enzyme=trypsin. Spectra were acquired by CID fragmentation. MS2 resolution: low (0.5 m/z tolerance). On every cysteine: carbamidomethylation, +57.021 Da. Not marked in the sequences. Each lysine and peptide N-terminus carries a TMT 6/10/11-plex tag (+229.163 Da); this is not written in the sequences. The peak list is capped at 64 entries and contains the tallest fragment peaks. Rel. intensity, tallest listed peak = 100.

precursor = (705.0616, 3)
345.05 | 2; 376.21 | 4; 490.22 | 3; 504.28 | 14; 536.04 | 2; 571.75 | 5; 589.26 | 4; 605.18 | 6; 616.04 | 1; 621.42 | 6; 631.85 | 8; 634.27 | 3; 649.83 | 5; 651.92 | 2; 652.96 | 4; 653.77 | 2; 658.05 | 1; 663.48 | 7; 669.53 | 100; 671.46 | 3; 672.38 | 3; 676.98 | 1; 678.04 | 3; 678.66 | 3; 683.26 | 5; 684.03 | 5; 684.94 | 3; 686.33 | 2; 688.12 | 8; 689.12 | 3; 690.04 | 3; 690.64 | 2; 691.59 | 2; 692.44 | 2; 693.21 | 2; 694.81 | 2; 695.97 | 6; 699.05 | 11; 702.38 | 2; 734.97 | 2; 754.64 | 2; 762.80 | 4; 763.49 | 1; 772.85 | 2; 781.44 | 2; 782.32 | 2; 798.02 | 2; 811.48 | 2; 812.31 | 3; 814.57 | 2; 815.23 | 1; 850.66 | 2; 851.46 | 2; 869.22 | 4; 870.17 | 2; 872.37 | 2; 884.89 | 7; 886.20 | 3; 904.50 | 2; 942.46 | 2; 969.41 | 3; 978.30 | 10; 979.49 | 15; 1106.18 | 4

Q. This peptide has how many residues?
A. Length: 14 residues.

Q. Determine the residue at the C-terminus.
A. Lysine (K)

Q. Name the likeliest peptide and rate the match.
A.
* DFLVSISDRYPTNK (0.99)

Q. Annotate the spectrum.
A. 504.28 y6++, 699.05 p-H2O+++, 631.85 b9++, 884.89 y13++, 376.21 y1, 490.22 y2, 812.31 b12++, 851.46 y5, 811.48 y12++

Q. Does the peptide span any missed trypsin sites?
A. No cut occurred after R9, so the count is 1.

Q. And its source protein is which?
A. SUN domain-containing ossification factor (Suco, Q8C341), residues 377 to 390.

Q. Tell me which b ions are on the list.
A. b9 and b12.

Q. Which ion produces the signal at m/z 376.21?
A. Ion: y1. m/z: 376.21. Corresponds to the last residue (K), charge 1+.